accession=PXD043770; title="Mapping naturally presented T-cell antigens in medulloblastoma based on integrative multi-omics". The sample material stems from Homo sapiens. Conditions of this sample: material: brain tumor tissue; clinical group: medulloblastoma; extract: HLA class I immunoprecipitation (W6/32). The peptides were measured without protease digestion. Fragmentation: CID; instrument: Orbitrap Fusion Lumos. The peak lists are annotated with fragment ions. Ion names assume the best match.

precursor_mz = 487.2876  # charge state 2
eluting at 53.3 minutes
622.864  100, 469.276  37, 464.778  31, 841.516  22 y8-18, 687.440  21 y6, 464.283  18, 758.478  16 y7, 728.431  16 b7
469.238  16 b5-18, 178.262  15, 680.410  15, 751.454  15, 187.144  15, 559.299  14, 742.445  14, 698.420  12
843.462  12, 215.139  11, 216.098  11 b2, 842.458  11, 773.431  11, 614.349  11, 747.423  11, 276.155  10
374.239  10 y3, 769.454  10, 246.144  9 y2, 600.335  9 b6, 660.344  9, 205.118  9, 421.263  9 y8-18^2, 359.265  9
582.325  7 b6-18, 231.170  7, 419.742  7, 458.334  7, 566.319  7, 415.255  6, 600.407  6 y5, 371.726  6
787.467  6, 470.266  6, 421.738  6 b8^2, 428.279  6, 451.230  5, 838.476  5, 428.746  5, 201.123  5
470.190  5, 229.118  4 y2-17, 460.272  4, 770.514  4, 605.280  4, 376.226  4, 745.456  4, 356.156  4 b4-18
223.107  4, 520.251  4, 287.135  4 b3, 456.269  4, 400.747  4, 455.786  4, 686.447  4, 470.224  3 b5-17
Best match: NTASILKNI
Assignment confidence: almost certain
Monoisotopic mass: 972.5604 Da
Precursor mass error: +0.3 ppm
Share of listed intensity explained: 25%
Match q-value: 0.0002
Organism: Homo sapiens
Neutral mass: 972.561 Da
Order not shown by the fragments: N1-T2